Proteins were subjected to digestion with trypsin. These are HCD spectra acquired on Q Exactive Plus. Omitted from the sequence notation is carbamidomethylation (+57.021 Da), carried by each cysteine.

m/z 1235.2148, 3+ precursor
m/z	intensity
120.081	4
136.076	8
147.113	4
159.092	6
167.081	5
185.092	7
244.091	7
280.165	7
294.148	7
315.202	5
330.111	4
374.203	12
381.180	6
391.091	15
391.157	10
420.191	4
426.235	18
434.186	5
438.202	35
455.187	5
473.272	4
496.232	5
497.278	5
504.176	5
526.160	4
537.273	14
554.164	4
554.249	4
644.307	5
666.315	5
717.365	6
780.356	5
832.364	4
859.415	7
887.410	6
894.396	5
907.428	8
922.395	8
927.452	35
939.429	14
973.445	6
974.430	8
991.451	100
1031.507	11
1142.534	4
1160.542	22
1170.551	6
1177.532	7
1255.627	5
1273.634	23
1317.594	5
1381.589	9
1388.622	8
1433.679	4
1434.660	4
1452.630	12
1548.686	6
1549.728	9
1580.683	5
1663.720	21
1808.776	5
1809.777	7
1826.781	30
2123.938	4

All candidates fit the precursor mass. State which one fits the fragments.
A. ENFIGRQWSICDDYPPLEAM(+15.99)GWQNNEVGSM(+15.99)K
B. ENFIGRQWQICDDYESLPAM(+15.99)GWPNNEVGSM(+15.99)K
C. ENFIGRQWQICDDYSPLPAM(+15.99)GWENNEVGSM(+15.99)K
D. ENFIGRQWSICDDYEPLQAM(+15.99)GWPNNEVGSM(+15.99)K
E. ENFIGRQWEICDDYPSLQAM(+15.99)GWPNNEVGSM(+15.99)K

It's E: ENFIGRQWEICDDYPSLQAM(+15.99)GWPNNEVGSM(+15.99)K. b and y ions with a match: 12 for A, 17 for B, 12 for C, 19 for D and 27 for E.

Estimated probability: 99%
Assignments:
147.11,y1
294.15,y2
381.18,y3
438.20,y4
537.27,y5
666.32,y6
780.36,y7
894.40,y8
991.45,y9
496.23,y9^2
1177.53,y10
1381.59,y12
1452.63,y13
1580.68,y14
939.43,y17^2
244.09,b2
391.16,b3
717.37,b6
1031.51,b8
1160.54,b9
1273.63,b10
1433.68,b11
1548.69,b12
1663.72,b13
832.36,b13^2
1826.78,b14
2123.94,b17
374.20,y4-64
420.19,y4-18
473.27,y5-64
927.45,y9-64
973.45,y9-18
974.43,y9-17
1170.55,y11-64
1317.59,y12-64
1388.62,y13-64
907.43,y17-64^2
1142.53,b9-18
1255.63,b10-18
1808.78,b14-18
167.08,int(PS-18)
185.09,int(PS)
391.09,int(CDD)
426.24,int(PSLQ)
455.19,int(PNNE)
504.18,int(ICDD)
644.31,int(PSLQAM(+15.99))
120.08,imm(F)
136.08,imm(Y)
159.09,imm(W)
1809.78,b14-18 13C